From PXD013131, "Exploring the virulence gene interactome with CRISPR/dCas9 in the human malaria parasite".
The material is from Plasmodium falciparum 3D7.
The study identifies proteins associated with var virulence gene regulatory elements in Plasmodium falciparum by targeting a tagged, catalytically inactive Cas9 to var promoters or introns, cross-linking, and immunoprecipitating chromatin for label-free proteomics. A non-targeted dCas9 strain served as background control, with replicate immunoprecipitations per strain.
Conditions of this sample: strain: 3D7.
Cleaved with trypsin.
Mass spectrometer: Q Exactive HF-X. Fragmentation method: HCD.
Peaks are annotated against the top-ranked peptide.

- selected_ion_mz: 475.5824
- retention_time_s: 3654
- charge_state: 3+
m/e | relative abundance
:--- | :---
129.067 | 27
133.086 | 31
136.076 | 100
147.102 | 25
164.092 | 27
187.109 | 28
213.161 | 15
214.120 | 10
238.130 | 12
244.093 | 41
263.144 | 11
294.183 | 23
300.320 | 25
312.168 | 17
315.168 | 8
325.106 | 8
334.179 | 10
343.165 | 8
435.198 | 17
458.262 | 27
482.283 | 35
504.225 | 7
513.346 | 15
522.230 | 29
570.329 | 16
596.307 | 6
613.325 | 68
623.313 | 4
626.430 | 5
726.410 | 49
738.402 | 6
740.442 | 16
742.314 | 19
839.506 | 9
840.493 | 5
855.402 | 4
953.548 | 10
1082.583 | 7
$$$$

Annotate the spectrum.
- 482.283: y4
- 613.325: y5 +M
- 726.410: y6 +I
- 839.506: y7 +I
- 953.548: y8 +N
- 1082.583: y9 +E
- 129.067: b2 +AG
- 244.093: b3 +D
- 343.165: b4 +V
- 596.307: y5-NH3
- 315.168: a4

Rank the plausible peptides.
AGDVENIIMGLHR
Probability: 99%

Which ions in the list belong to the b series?
b2, b3 and b4.

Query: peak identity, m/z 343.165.
m/z 343.165 is due to b4, that is, the first 4 residues (AGDV), charge 1+.

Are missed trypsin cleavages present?
Missed cleavages: none.

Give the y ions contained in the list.
y4, y5, y6, y7, y8 and y9.